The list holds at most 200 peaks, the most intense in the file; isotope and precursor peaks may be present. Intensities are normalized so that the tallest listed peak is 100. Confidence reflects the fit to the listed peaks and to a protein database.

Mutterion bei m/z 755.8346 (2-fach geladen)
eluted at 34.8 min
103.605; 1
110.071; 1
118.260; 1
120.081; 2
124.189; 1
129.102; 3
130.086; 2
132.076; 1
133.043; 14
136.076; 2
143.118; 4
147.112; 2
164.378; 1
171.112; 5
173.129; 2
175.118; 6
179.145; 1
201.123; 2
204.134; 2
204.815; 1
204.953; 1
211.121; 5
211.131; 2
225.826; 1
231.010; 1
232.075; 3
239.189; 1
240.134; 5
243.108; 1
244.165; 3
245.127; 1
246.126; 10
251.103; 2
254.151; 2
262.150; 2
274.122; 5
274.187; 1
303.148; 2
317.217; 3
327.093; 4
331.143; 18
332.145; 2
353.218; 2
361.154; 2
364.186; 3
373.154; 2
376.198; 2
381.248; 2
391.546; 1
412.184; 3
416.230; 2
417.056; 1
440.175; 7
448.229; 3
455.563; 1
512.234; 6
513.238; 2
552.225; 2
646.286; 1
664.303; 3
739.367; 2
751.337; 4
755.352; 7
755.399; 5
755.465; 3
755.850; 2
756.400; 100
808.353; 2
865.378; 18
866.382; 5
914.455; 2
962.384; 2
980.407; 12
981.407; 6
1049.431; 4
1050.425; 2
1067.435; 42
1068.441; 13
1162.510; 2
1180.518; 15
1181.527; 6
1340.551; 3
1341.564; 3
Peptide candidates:
1. VAC(cam)LSDGGSSEWSR | near certain
Modified residues: carbamidomethylation on C3
Mass error: +1.9 ppm
Explained intensity: 50%
Bonds covered: 11 of 13
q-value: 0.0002
Protein: Fibronectin type-III domain-containing protein 3A-like (LOC116297144, A0A6P8I0V7)
Residues: 541-554
Observed mass: 1509.655 Da
Explained peaks:
m/z 175.118: y1
m/z 262.150: y2
m/z 448.229: y3
m/z 664.303: y5
m/z 751.337: y6
m/z 808.353: y7
m/z 865.378: y8
m/z 980.407: y9
m/z 1067.435: y10
m/z 1180.518: y11
m/z 1340.551: y12
m/z 171.112: b2
m/z 331.143: b3
m/z 646.286: b6
m/z 1049.431: y10-H2O
m/z 1162.510: y11-H2O
m/z 143.118: a2
m/z 303.148: a3
m/z 173.129: int LS-CO
m/z 201.123: int LS
m/z 232.075: int AC(cam)
m/z 246.126: int C(cam)L-CO
m/z 274.122: int C(cam)L
m/z 361.154: int C(cam)LS
m/z 133.043: imm(C(cam))
m/z 332.145: b3 iso1
m/z 866.382: y8 iso1
m/z 981.407: y9 iso1
m/z 1050.425: y10-H2O iso1
m/z 1068.441: y10 iso1
m/z 1181.527: y11 iso1
m/z 1341.564: y12 iso1

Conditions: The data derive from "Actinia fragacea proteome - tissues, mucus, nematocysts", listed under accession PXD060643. The biological material was derived from Actinia fragacea. Sample conditions: material: nematocysts; extract: SDT buffer protein extract, trypsin digest. The protein sample was treated with trypsin for digestion. Data were collected on Q Exactive HF.